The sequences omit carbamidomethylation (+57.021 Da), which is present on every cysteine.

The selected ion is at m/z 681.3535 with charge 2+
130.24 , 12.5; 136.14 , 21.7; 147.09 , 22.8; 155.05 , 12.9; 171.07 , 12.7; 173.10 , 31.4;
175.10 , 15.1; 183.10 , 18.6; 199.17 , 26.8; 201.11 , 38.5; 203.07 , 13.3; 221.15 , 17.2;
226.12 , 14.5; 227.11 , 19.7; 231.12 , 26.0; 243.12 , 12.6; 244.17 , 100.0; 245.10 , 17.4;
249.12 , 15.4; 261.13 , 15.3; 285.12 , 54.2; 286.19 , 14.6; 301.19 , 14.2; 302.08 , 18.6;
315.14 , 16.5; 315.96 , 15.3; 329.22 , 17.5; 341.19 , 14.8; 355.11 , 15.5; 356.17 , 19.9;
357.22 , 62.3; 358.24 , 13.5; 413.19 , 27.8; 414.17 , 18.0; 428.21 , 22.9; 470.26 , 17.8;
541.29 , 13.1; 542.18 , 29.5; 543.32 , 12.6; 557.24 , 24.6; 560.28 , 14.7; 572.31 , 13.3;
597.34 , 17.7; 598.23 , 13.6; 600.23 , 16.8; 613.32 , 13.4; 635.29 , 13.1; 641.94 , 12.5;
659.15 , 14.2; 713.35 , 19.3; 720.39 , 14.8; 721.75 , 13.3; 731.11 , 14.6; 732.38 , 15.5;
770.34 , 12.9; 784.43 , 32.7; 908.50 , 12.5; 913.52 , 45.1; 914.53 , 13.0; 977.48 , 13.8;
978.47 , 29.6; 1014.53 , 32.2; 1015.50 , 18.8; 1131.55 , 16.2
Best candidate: EAFTEADQILPK (secure, 99%)
PTMs: none
Molecular formula: C61H96N14O21
Error: +3.7 ppm
Explained intensity: 39%
Cleavages seen: 9 of 11
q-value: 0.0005
Order taken from the database: E1-A2, D7-Q8
Ion assignments: y1 (147.09); y2 (244.17); y3 (357.22); y4 (470.26); y6 (713.35); y7 (784.43); y8 (913.52); y9 (1014.53); b2 (201.11); y2-H2O (226.12); y2-NH3 (227.11); b2-H2O (183.10); b5-H2O (560.28); a2 (173.10); a9 (977.48); y3 isotope (358.24); y8 isotope (914.53); y9 isotope (1015.50)

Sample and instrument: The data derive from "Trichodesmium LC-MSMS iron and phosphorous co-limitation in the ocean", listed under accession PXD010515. Source species: Trichodesmium erythraeum IMS101. Sample conditions: strain: IMS101. Digest: trypsin. Spectra from Orbitrap Fusion. Low-resolution MS/MS; allow 0.5 m/z on fragment masses.